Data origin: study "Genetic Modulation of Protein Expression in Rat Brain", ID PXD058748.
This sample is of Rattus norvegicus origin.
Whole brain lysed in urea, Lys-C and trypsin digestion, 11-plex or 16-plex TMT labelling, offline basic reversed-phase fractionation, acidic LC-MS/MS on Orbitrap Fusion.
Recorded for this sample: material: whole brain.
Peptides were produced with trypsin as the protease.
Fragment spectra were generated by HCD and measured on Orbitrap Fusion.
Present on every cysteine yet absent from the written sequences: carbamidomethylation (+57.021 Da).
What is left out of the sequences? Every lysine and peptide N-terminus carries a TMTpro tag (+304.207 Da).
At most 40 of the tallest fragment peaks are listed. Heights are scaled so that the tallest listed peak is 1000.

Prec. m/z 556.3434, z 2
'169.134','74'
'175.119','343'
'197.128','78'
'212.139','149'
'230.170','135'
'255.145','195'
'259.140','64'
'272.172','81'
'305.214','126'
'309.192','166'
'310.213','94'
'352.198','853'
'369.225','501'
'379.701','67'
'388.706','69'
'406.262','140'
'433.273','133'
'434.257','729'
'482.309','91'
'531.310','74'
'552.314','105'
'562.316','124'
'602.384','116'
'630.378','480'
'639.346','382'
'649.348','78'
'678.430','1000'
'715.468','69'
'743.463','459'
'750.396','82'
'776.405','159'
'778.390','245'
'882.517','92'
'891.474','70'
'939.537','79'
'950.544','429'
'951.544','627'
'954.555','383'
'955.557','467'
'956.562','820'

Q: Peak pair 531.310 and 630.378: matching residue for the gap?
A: Gap of 99.068 observed, consistent with residue mass 99.068 for valine (V).

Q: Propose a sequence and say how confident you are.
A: EPVLPPR
Confidence: 0.99

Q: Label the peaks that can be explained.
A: 169.134 [internal-PV-28]; 175.119 [y1]; 197.128 [internal-PV]; 255.145 [y2-17]; 272.172 [y2]; 305.214 [cleaved tag]; 310.213 [internal-PVL]; 352.198 [y3-17]; 369.225 [y3]; 406.262 [a1]; 434.257 [b1]; 482.309 [y4]; 531.310 [b2]; 602.384 [a3]; 630.378 [b3]; 678.430 [y6]; 715.468 [a4]; 743.463 [b4]

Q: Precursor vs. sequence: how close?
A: Error in ppm: +0.1 (calculated m/z 556.3434).

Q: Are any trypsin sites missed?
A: Zero missed sites.

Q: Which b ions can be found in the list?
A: b1, b2, b3 and b4.